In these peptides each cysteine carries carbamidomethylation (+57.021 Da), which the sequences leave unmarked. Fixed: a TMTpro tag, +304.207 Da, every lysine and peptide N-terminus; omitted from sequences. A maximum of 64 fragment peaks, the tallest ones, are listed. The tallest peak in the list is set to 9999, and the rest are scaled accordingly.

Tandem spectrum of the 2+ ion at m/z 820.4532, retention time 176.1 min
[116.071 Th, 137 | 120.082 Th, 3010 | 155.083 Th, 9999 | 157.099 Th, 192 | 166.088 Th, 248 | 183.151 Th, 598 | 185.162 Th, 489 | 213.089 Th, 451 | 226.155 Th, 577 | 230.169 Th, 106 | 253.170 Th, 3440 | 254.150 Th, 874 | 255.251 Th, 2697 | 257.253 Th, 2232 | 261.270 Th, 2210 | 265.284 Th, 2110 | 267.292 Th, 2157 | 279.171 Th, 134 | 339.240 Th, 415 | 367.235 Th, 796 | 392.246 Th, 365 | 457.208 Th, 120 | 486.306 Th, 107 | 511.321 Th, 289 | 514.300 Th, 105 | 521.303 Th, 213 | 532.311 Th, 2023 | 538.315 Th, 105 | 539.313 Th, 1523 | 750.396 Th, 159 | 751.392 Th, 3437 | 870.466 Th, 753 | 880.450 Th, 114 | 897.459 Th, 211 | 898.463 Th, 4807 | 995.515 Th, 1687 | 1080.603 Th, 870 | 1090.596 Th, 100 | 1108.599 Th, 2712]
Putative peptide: SFPDFPIPGVLF
Probability: 0.99
Modified residues: only the fixed ones | Molecular formula: C76[13C]7H119N13[15N]2O19 | Monoisotopic mass: 1638.8982 Da | Precursor error: -3.9 ppm | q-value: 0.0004 | Precursor neutral mass: 1638.892 Da
Peak labels: b5+ at 898.46, b4+ at 751.39, Imm-F at 120.08, b7+ at 1108.60, y5+ at 532.31, b6+ at 995.52, b2+ at 539.31, int. PGV at 254.15, a7+ at 1080.60, int. IPGV at 367.24, a5+ at 870.47, b1+ at 392.25, a2+ at 511.32, y1+ at 166.09, b2-H2O+ at 521.30, y2+ at 279.17, int. PDFP at 457.21, b5-H2O+ at 880.45, b7-H2O+ at 1090.60

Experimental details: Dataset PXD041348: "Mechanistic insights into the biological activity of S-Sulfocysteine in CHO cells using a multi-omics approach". Biological source: Cricetulus griseus. The protease used was trypsin. Which instrument? timsTOF Pro.